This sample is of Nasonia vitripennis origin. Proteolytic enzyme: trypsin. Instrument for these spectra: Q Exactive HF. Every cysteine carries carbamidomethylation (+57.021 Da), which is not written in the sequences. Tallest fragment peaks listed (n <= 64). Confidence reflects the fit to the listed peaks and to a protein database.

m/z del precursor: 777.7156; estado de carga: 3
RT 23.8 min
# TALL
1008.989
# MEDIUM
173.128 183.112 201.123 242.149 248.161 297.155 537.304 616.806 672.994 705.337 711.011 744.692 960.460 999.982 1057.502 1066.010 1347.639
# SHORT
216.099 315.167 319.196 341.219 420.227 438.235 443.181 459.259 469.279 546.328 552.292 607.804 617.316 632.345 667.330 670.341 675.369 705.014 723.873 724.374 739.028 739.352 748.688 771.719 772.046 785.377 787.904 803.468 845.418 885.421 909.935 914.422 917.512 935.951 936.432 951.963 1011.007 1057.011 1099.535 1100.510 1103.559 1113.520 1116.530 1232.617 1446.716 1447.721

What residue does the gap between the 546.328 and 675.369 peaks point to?
The gap is 129.041, which matches glutamate (E), residue mass 129.043.

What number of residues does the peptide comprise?
Peptide length = 21 residues.

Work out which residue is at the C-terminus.
Lysine [K].

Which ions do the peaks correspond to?
y2: 248.161
y3: 319.196
y5: 546.328
y6: 675.369
y7: 803.468
y8: 917.512
y8++: 459.259
y10: 1103.559
y10++: 552.292
y11: 1232.617
y11++: 616.806
y12: 1347.639
y13: 1446.716
y14++: 787.904
y15++: 845.418
y16++: 909.935
y17++: 960.460
y18++: 1008.989
y18+++: 672.994
y19++: 1066.010
y19+++: 711.011
y20++: 1116.530
y20+++: 744.692
b2: 201.123
b3: 315.167
b8: 885.421
b10: 1099.535
y11-H2O++: 607.804
y17-NH3++: 951.963
y18-H2O++: 999.982
y19-H2O++: 1057.011
y19-NH3++: 1057.502
b2-H2O: 183.112
b3-H2O: 297.155
a2: 173.128
p-H2O+++: 771.719
p-NH3+++: 772.046
int(TN): 216.099
int(PTED): 443.181
int(PTEDKV): 670.341
y13 13C: 1447.721

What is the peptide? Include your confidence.
VTNPTEDKVDEGENKENIATK
Confidence: firm, 99%